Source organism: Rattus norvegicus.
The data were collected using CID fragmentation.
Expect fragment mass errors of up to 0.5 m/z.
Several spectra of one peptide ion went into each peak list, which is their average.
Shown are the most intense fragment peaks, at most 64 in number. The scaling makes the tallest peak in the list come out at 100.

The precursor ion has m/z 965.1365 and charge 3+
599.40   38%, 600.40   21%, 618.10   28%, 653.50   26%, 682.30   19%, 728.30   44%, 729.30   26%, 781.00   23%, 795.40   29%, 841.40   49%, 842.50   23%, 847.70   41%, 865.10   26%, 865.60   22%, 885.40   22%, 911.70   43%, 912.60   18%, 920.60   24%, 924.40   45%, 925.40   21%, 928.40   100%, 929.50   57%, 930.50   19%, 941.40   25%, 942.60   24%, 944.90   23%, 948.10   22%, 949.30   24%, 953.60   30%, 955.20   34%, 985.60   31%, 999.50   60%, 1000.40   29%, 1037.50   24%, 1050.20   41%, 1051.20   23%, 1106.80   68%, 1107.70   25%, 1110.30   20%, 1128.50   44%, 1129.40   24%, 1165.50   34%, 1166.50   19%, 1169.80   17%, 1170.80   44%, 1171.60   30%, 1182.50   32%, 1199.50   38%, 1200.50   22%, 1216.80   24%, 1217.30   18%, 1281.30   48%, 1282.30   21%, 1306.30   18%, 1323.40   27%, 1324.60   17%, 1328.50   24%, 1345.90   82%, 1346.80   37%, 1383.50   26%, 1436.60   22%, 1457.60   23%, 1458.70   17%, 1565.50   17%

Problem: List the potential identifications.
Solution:
* Q[-17.0265]LEAEKLELQSALEEAEASLEHEEGK: 99%

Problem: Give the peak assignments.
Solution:
599.40	y5
728.30	y6
841.40	y7
928.40	y8
999.50	y9
1128.50	y10
1199.50	y11
1328.50	y12
1457.60	y13
865.10	y16 2+
985.60	y18 2+
1050.20	y19 2+
1106.80	y20 2+
1170.80	y21 2+
781.00	y21 3+
682.30	b6
795.40	b7
924.40	b8
1037.50	b9
1165.50	b10
1436.60	b13
948.10	b17 2+
1216.80	b22 2+
1281.30	b23 2+
1345.90	b24 2+
847.70	y23 3+ or b15 2+
842.50	y7 isotope
925.40	b8 isotope
929.50	y8 isotope
1000.40	y9 isotope
1129.40	y10 isotope
1166.50	b10 isotope
1200.50	y11 isotope
1458.70	y13 isotope

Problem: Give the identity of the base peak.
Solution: The ion observed at m/z 928.40 is y8. It represents the last 8 residues (SLEHEEGK), charge 1+.

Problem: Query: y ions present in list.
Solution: y5, y6, y7, y8, y9, y10, y11, y12, y13, y16, y18, y19, y20 and y21.

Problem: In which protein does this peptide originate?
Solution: Myosin-7 (Myh7, P02564), residues 1532 to 1557.